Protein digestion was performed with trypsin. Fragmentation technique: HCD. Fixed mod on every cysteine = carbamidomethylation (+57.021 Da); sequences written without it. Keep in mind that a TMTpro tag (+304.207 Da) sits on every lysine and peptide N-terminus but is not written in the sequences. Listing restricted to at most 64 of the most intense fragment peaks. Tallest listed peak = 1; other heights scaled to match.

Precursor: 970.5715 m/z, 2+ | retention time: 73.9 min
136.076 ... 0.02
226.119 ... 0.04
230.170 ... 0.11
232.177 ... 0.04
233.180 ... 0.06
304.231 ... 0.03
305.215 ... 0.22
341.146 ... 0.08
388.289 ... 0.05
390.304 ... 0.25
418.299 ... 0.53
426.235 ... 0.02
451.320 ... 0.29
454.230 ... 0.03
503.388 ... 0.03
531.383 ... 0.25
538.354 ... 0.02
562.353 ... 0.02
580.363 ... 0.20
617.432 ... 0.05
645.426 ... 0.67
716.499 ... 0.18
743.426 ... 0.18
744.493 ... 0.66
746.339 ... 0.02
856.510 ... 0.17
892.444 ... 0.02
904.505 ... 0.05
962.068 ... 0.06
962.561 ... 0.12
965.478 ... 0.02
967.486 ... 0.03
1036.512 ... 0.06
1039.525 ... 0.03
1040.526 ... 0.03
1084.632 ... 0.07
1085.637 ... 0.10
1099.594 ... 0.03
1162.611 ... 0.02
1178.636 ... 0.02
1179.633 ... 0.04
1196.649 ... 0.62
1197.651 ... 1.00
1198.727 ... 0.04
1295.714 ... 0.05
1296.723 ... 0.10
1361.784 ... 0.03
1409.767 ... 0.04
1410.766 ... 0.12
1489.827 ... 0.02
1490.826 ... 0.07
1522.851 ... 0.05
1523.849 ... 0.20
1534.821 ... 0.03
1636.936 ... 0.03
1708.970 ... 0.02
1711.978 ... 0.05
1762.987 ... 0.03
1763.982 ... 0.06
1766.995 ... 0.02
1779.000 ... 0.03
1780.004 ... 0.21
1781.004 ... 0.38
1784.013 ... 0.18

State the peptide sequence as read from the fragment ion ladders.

Given a precursor m/z of 970.5715 and a charge of 2+, the neutral mass equals 1939.128 Da.

y ions, from the C-terminus, starting at water plus a proton (19.018):
y1 451.320: +432.302 = K(+304.21)
y2 580.363: +129.043 = E
y3 743.426: +163.063 = Y
y4 856.510: +113.084 = L/I
y6 1099.594: +243.084 = a mass that would fit D + Q, or E + N, or G + W
y7 1196.649: +97.055 = P
y8 1295.714: +99.065 = V
y9 1409.767: +114.053 = N
y10 1522.851: +113.084 = L/I
Between the last y ion and the whole peptide (MH+): 417.28 = L/I with the terminal +304.21

b ions in order from the N-terminus, measured from a proton (1.007):
b1 418.299: +417.292 = L/I with the terminal +304.21
b2 531.383: +113.084 = L/I
b3 645.426: +114.043 = N
b4 744.493: +99.067 = V
b 1084.632: +340.139 = residues not identified by this step
b 1489.827: +405.195 = residues not identified by this step
Subtracting water and the last b ion from MH+: 432.30 = K(+304.21)

Partial sequence: LLNVP(243.084 Da)LYEK. Leu and Ile weigh the same, so both are written L.

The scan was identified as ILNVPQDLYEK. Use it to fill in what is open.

243.084: QD, 243.086 by calculation
Calculated mass 1939.128 Da; observed 1939.128 Da.

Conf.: 99%
Fragment matches:
136.076  imm. Y
226.119  int(PQ)
305.215  tag ion
341.146  int(PQD)
390.304  a1
418.299  b1
451.320  y1
454.230  int(PQDL)
503.388  a2
531.383  b2
562.353  y2-H2O
580.363  y2
617.432  a3
645.426  b3
716.499  a4
743.426  y3
744.493  b4
746.339  int(PQDLYE)
856.510  y4
1084.632  b7
1099.594  y6
1178.636  y7-H2O
1179.633  y7-NH3
1196.649  y7
1295.714  y8
1409.767  y9
1489.827  b10
1522.851  y10